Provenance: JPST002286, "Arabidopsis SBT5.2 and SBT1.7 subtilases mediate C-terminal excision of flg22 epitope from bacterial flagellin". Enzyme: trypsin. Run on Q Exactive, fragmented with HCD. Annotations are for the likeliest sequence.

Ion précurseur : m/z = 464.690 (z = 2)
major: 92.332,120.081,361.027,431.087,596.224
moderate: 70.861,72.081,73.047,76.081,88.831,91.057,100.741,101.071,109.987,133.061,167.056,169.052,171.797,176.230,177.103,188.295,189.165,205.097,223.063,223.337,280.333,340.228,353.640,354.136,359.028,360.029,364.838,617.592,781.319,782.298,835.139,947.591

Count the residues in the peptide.
It contains 7 residues.

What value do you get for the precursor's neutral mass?
Evaluating 2 × (m/z − 1.00728) gives 927.365 Da.

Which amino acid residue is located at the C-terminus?
Arginine, symbol R.

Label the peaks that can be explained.
y4 at 596.224, y6 at 781.319, b2 at 205.097, y5-H2O^2 at 353.640, y5-NH3^2 at 354.136, a2 at 177.103, imm(Q) at 101.071, imm(F) at 120.081

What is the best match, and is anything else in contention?
1. FGQTC(cam)C(cam)R: 95%